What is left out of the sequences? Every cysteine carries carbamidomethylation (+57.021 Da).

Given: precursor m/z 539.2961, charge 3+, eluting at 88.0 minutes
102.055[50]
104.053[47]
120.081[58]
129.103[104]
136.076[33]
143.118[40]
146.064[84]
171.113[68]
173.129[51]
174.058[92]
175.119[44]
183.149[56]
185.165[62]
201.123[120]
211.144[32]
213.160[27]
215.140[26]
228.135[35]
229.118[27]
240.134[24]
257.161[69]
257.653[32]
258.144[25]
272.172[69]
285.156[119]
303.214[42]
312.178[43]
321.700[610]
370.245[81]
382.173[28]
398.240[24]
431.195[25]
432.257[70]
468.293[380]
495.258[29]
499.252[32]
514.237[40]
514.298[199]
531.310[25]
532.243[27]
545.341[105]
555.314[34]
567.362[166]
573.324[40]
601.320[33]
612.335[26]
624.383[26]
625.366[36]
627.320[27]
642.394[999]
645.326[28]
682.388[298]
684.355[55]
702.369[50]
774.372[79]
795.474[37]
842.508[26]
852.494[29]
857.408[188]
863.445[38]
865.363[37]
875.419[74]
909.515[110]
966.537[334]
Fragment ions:
102.055 immonium E
104.053 immonium M
129.103 y1-H2O+
146.064 a1+
173.129 internal TV-CO
174.058 b1+
183.149 internal PL-CO
201.123 internal TV
211.144 internal PL
215.140 internal TL
240.134 internal EK-H2O
258.144 internal EK
303.214 y2+
321.700 y5++
431.195 b3+
432.257 y3+
514.237 b4-H2O+
532.243 b4+
545.341 y4+
624.383 y5-H2O+
625.366 y5-NH3+
627.320 b5-H2O+
642.394 y5+
645.326 b5+
774.372 b6+
842.508 y7+
857.408 b7-H2O+
875.419 b7+
Putative IDs:
* (+42.01)-MEKTLETVPLERK 99%
Modified residues: acetylation on the N-terminus
Calculated mass: 1614.8651 Da
Precursor error: +0.9 ppm
Explained intensity: 53%
Bond coverage: 10 of 12
Species: Homo sapiens
Neutral mass: 1614.866 Da
Order not shown by the fragments: E2-K3, R12-K13

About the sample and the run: Species of origin: Homo sapiens. The sample: strain: K562; material: nuclear fraction; extract: total protein; method: nanoLC-MS/MS Q Exactive Plus, data-dependent. The sample was digested using trypsin. Precursor fragmentation: HCD.